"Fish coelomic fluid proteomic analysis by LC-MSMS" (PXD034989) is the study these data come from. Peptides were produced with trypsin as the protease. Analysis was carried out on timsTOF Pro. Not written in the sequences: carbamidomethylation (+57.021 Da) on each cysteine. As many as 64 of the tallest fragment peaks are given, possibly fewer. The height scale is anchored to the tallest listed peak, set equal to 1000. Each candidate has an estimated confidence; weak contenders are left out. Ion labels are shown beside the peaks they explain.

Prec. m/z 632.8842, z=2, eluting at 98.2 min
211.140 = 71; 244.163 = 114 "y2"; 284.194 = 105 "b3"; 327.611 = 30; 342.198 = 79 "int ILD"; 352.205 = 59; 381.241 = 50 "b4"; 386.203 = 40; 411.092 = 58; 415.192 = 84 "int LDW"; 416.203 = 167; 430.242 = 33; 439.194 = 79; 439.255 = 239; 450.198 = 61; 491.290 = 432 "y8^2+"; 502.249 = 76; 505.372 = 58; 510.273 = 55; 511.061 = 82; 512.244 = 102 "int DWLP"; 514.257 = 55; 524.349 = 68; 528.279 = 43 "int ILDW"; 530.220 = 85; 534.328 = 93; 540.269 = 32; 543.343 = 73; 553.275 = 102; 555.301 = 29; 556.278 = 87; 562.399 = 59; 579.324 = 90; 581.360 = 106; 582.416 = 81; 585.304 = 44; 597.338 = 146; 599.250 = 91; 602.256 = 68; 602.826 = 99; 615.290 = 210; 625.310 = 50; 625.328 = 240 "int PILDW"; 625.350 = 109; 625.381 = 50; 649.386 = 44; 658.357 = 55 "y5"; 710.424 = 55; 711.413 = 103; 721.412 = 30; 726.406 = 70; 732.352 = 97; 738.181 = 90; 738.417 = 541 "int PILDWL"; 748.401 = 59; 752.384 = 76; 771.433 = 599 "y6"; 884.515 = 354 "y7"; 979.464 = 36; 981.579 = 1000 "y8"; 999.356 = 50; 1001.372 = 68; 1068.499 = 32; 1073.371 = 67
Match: GLLPILDWLPK
ID confidence: firm
Modifications: none
Precursor mass error: -4.1 ppm
Matched intensity: 50%
Bonds covered: 5 of 10
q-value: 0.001
Measured neutral mass: 1263.754 Da
Residues the ladder does not order: G1-L3, D7-L9, P10-K11